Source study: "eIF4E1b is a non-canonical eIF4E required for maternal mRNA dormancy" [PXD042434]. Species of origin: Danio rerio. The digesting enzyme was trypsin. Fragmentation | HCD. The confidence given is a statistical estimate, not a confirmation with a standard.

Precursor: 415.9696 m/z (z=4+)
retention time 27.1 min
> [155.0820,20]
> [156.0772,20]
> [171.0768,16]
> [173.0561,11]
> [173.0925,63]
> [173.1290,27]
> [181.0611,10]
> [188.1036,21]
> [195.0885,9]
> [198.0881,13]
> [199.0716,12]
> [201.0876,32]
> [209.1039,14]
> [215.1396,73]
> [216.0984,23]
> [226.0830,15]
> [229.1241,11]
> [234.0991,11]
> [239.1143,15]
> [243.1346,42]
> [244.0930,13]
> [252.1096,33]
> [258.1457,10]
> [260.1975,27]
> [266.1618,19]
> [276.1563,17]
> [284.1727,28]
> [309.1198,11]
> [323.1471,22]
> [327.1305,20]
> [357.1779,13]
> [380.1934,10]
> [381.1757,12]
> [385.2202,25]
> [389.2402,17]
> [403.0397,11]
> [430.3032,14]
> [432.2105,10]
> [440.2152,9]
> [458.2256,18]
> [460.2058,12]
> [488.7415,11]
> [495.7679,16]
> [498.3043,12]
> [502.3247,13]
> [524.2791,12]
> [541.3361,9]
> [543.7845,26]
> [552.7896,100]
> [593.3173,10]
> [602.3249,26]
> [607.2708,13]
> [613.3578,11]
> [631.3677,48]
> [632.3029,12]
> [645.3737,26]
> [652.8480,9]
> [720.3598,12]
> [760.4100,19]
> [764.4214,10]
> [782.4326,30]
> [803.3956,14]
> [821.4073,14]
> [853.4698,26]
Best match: LENTVGGHAHFLTHK - 99%
Molecular formula: C74H113N23O21; Theoretical neutral mass: 1659.8481 Da; Backbone bonds with an ion: 12 of 14; Protein match: Unconventional myosin-Ic (myo1cb, A0A286Y9H2); Position in protein: 519-533; Taxon: Danio rerio; Precursor neutral mass: 1659.849 Da; Order not shown by the fragments: L1-E2, H14-K15
Annotation:
215.1396  a2+
243.1346  b2+
252.1096  int GGH
258.1457  int TVG
266.1618  y2-H2O+
284.1727  y2+
323.1471  int GGHA
357.1779  b3+
385.2202  y3+
458.2256  b4+
495.7679  y8++
498.3043  y4+
524.2791  y9++
543.7845  y10-H2O++
552.7896  y10++
593.3173  y11-H2O++
602.3249  y11++
645.3737  y5+
652.8480  y12++
764.4214  y6-H2O+
782.4326  y6+
853.4698  y7+